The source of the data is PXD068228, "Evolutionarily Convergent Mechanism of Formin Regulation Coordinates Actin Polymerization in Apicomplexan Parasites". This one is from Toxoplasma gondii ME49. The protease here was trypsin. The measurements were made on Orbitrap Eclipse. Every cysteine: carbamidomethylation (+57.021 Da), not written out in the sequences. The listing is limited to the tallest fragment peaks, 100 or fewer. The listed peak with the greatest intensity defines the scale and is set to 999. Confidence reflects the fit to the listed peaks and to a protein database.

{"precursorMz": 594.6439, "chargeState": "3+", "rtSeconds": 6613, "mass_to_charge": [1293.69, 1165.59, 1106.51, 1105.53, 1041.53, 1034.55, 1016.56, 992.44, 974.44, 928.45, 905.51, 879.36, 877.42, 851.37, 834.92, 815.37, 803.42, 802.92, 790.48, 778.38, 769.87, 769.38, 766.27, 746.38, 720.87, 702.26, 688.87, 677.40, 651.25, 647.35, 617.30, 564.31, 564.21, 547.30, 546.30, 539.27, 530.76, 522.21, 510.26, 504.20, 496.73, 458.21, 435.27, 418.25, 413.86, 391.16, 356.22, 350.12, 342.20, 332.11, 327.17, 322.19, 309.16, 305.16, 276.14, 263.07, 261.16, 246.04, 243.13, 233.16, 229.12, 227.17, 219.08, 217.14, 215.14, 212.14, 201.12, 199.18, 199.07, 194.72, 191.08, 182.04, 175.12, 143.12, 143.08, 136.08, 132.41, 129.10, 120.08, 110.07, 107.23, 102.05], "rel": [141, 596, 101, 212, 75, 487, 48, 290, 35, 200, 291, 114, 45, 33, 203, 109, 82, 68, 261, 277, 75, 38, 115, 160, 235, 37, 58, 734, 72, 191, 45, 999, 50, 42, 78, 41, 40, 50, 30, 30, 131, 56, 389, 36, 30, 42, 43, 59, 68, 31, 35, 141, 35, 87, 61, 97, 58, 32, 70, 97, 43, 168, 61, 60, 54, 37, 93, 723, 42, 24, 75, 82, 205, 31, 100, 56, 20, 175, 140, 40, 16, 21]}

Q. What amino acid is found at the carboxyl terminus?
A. Arginine, written R.

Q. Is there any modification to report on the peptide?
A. Yep: oxidation on M4.

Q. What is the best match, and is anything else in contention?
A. LLDM[Oxidation]KMEDLLELFR
Chance of being right: 0.99

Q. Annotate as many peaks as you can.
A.
564.31 y4
677.40 y5
199.18 a2
1165.59 y9
1034.55 y8
435.27 y3
905.51 y7
992.44 b8
778.38 y12^2+
790.48 y6
720.87 y11^2+
1105.53 b9
175.12 y1
834.92 y13^2+
928.45 b8-64
647.35 y10^2+
227.17 b2
746.38 y12-64^2+
1293.69 y10
322.19 y2
120.08 F immonium
496.73 b8^2+
263.07 internal-DM[Oxidation]
233.16 internal-LF-28
201.12 internal-LD-28
305.16 y2-17
803.42 y13-64^2+ 13C
546.30 y4-18
1041.53 b9-64
769.87 y12-17^2+
243.13 internal-LE
802.92 y13-64^2+
342.20 b3
276.14 internal-M[Oxidation]K
688.87 y11-64^2+
261.16 internal-LF
215.14 internal-LE-28
522.21 internal-DM[Oxidation]KM
877.42 b7
356.22 internal-LLE
229.12 internal-LD
391.16 internal-DM[Oxidation]K
769.38 y12-18^2+
418.25 y3-17
974.44 b8-18
102.05 E immonium

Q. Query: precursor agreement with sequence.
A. The m/z should be 594.6441 in theory, so the error is -0.3 ppm.

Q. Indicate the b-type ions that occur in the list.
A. b2, b3, b7, b8 and b9.

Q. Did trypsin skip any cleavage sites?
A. 1 found, after K5.

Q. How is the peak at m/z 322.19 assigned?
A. It is y2 at m/z 322.19: the last 2 residues (FR), charge 1+.